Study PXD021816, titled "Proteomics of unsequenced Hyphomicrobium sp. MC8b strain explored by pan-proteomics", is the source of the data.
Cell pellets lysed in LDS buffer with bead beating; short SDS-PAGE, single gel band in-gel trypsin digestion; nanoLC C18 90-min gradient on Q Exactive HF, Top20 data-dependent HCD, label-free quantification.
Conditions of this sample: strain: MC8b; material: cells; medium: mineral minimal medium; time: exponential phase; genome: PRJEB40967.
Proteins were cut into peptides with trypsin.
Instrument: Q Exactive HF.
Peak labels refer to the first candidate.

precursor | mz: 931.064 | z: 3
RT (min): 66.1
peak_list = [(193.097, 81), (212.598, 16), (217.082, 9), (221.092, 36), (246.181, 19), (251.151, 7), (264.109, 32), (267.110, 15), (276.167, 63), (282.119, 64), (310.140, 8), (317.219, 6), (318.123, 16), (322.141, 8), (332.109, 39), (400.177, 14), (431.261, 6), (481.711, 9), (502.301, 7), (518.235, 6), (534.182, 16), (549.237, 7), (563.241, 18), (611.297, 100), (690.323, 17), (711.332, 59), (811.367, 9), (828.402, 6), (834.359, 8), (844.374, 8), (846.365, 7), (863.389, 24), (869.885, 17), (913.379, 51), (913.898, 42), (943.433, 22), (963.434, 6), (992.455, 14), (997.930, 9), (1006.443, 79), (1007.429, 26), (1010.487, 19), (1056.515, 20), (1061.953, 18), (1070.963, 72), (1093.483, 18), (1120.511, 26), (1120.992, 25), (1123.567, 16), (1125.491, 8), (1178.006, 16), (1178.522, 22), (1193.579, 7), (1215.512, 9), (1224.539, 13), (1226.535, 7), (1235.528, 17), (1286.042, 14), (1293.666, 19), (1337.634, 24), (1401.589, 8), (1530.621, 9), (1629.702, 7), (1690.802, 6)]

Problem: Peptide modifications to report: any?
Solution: Yes, modified as follows: carbamidomethylation on C22.

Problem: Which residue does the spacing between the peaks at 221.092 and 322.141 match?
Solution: The step is 101.049; threonine (T) has residue mass 101.048 and matches it.

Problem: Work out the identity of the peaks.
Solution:
611.297  y4
193.097  a2
1006.443  y16++
1070.963  y17++
711.332  y11++
332.109  int. TDD
221.092  b2
1120.511  y18++
863.389  y6
1093.483  y8
1061.953  y17-H2O++
1235.528  y20++
869.885  y14++
1178.006  y19++
534.182  b5-H2O
318.123  y2-NH3
267.110  int. EH
1286.042  y21++
217.082  int. TD
997.930  y16-NH3++
322.141  b3
834.359  y13++
846.365  y6-NH3
1226.535  y20-H2O++

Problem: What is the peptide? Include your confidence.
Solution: {"GYTDDVEWSAMDATRTEHDYLC(cam)R": "99%"}